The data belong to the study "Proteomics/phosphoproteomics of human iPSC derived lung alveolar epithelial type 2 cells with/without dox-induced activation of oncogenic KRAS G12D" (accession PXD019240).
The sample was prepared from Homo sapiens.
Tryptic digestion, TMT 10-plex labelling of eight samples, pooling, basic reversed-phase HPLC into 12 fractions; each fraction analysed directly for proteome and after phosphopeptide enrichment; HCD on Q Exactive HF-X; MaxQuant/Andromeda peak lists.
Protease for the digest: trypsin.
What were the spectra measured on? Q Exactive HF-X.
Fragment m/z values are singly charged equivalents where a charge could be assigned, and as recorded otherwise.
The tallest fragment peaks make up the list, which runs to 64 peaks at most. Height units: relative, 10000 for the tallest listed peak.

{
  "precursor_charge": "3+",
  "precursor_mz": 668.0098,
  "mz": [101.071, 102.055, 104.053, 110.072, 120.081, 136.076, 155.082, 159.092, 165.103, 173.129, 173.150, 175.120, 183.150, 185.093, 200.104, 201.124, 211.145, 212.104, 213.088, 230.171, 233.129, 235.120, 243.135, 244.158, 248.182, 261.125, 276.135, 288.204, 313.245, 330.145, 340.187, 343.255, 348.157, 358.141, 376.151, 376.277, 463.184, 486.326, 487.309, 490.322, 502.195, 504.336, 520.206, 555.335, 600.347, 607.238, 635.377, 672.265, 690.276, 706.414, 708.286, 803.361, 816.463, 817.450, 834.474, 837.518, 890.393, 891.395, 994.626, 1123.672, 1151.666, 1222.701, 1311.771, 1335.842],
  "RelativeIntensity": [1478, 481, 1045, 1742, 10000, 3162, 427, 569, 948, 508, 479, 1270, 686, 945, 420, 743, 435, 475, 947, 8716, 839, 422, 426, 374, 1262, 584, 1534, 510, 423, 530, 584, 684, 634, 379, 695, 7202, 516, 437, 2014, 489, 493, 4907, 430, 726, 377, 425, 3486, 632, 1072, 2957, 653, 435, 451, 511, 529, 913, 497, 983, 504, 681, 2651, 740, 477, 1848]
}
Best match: DPYSGSTISLFQAMQK[TMT6plex], 0.99
Modifications: a TMT 6/10/11-plex tag on K16
Bonds covered: 11 of 15
Protein: Plectin (PLEC, Q15149)
Position in protein: 3575-3590
Precursor neutral mass: 2001.008 Da
Residues the ladder does not order: D1-P2, I8-F11
Peak assignments: 120.081: immonium F, 230.171: tag ion, 376.277: y1, 504.336: y2, 635.377: y3, 136.076: immonium Y, 706.414: y4, 487.309: y2-NH3, 276.135: FQ internal, 101.071: immonium Q, 690.276: b7-H2O, 104.053: immonium M, 213.088: b2, 185.093: a2, 233.129: PY-CO internal, 201.124: IS internal, 376.151: b3, 708.286: b7, 348.157: a3, 261.125: PY internal, 834.474: y5, 463.184: b4, 817.450: y5-NH3, 173.129: IS-CO internal, 890.393: b9-H2O, 502.195: b5-H2O, 486.326: y2-H2O, 803.361: b8-H2O, 520.206: b5, 607.238: b6, 200.104: QA internal, 358.141: b3-H2O, 244.158: y2-NH3 2+